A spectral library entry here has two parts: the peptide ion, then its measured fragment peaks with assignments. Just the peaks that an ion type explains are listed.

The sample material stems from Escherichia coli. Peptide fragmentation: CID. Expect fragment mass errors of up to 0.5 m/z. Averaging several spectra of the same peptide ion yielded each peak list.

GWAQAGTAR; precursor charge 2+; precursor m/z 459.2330
175.1 8 y1
216.1 18 a2
244.1 48 b2
386.2 13 y4-18
404.3 71 y4
405.4 14 y4 isotope
426.2 7 b4-17
475.3 58 y5
476.3 11 y5 isotope
497.2 16 b5-17
514.2 42 b5
515.2 12 b5 isotope
603.3 52 y6
604.3 14 y6 isotope
674.3 100 y7
675.4 23 y7 isotope
Estimated confidence: 99%

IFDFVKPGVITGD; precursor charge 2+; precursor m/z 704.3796
261.1 6 b2
292.1 14 y3
376.1 11 b3
405.1 22 y4
495.1 10 a4
523.0 11 b4
594.1 16 a5
604.3 6 b5-18
609.5 11 b11^2+
622.2 93 b5
623.3 29 b5 isotope
658.2 100 y7
659.3 30 y7 isotope
750.2 26 b6
751.3 12 b6 isotope
786.3 91 y8
787.3 32 y8 isotope
885.3 31 y9
1003.4 48 b9
1004.5 25 b9 isotope
1032.4 17 y10
1033.5 8 y10 isotope
1116.4 42 b10
1117.4 24 b10 isotope
1147.4 36 y11
1148.4 18 y11 isotope
Estimated confidence: 99%

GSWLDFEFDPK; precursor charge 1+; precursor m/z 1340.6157
541.3 9 b5-18
688.2 14 b6-18
689.3 5 b6-18 isotope
706.2 22 b6
707.3 7 b6 isotope
782.4 19 y6
783.3 7 y6 isotope
817.3 34 b7-18
818.3 9 b7-18 isotope
835.2 39 b7
836.2 13 b7 isotope
964.4 21 b8-18
965.4 9 b8-18 isotope
982.3 23 b8
983.3 8 b8 isotope
1079.3 52 b9-18
1080.4 18 b9-18 isotope
1097.2 100 b9
1098.3 44 b9 isotope
1322.5 15 prec-18
Estimated confidence: 99%